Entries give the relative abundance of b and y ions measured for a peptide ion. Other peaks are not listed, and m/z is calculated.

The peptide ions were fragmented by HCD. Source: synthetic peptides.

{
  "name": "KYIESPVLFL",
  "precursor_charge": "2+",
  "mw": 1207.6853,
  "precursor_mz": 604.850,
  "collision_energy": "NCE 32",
  "mass": [132.102,279.170,359.692,392.254,405.250,534.292,621.324,718.377,817.445,930.529,1077.598],
  "rel_int": [0.16,0.71,0.07,0.02,0.07,0.07,0.23,0.07,0.92,1.00,0.11],
  "label": ["y1","y2","b6++","y3","b3","b4","b5","b6","b7","b8","b9"]
}

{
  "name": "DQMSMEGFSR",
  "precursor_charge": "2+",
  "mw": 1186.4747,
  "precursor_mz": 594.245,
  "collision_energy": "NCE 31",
  "mass": [175.119,244.093,262.151,375.133,409.219,462.165,466.241,595.283,726.324,813.356,944.396],
  "rel_int": [0.08,0.79,0.09,0.06,0.04,0.03,0.40,0.36,0.39,1.00,0.92],
  "label": ["y1","b2","y2","b3","y3","b4","y4","y5","y6","y7","y8"]
}

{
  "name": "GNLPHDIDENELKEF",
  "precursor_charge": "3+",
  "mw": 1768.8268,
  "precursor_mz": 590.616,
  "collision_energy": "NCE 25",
  "mass": [166.086,172.072,285.156,295.129,317.651,333.179,374.193,390.200,423.224,431.706,454.722,496.228,512.235,519.267,536.308,553.249,617.770,634.294,665.350,674.312,694.820,738.360,743.346,747.378,779.393,799.888,802.881,862.405,908.436,991.448,1023.463,1105.491,1251.574,1347.618],
  "rel_int": [0.62,0.99,0.30,0.12,0.01,0.01,0.01,0.17,0.51,0.10,0.03,0.13,0.02,0.03,0.86,0.17,0.20,0.10,0.41,0.02,0.16,0.04,1.00,0.15,0.35,0.29,0.35,0.27,0.09,0.28,0.06,0.10,0.02,0.05],
  "label": ["y1","b2","b3","y2","b6++","y5++","b7++","y6++","y3","b8++","y7++","b9++","y8++","b5","y4","b10++","b11++","b6","y5","b12++","y11++","b13++","y12++","b7","y6","y13++","b14++","b8","y7","b9","y8","b10","y10","b12"]
}